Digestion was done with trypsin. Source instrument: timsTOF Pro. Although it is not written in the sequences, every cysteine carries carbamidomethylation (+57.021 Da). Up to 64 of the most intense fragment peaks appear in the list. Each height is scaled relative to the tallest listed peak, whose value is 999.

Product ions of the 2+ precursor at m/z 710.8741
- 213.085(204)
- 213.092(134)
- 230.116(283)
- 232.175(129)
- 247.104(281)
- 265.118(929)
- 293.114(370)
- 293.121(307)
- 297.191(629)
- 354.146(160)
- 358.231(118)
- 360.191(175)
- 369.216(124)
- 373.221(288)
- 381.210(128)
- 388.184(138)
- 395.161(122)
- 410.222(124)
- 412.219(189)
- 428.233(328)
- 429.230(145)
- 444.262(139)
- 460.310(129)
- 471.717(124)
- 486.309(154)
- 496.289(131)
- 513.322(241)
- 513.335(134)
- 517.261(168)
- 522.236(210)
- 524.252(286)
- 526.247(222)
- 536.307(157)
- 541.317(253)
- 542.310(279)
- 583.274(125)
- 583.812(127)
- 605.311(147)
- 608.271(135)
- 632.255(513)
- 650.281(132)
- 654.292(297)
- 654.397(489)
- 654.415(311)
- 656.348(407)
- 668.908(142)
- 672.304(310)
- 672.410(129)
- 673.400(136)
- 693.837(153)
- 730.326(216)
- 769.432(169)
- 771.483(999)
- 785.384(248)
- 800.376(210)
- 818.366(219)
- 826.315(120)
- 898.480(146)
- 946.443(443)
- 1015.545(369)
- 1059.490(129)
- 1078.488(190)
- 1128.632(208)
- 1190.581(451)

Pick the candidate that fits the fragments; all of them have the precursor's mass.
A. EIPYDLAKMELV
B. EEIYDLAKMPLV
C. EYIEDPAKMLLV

Candidate C. Compare the matched b and y ions: 1 for A, 2 for B and 7 for C.

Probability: 0.99
Explained peaks: {"771.483": "y7", "1015.545": "y9", "1128.632": "y10", "293.114": "b2", "818.366": "b7", "946.443": "b8", "1190.581": "b10", "388.184": "b3-H2O", "632.255": "b5-H2O", "1059.490": "b9-H2O", "265.118": "a2", "297.191": "internal PAK", "412.219": "internal DPAK", "428.233": "internal PAKM", "444.262": "internal AKML", "486.309": "internal KMLL", "541.317": "internal PAKML", "654.397": "internal PAKMLL"}